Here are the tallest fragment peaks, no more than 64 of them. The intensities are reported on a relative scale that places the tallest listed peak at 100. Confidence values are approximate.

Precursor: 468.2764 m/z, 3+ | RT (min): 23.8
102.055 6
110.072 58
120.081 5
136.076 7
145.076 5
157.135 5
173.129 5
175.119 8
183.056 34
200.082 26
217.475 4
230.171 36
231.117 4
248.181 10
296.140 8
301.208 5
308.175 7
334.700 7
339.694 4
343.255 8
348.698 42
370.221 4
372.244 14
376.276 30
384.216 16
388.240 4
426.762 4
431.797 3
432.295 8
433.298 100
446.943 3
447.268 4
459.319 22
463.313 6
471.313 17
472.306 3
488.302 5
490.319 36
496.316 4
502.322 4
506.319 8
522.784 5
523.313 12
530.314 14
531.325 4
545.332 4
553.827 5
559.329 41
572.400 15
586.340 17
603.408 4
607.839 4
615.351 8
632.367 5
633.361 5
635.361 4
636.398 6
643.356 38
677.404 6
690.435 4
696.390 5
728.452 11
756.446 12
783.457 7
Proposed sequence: [TMT6plex]-TLDHAIM[Oxidation]K[TMT6plex]
Confidence: confident
Mods: a TMT 6/10/11-plex tag on the N-terminus, oxidation on M7 and a TMT 6/10/11-plex tag on K8 | Formula: C56[13C]8H109N13[15N]2O17S | Matched intensity: 32% | Bond coverage: 5 of 7 | Source protein: DNA repair protein RAD50 (Rad50, Q9JIL8) | Precursor neutral mass: 1401.807 Da | Order not shown by the fragments: T1-D3
Annotation: imm(H) 110.07; cleaved tag 230.17; b4-H2O(2+) 339.69; b4(2+) 348.70; y1 376.28; b5(2+) 384.22; prec-CH4SO(3+) 446.94; y2 523.31; b3 559.33; y3-CH4SO 572.40; y3 636.40; b4 696.39

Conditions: This sample is of Rattus norvegicus origin. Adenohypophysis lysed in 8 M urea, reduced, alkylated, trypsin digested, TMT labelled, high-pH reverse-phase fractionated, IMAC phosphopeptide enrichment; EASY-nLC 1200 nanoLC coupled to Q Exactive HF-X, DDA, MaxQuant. Experimental condition: material: adenohypophysis; multiplexed conditions: negative control and GnRH (gonadorelin) treated. Digestion of the proteins employed trypsin. The spectra were recorded with HCD fragmentation.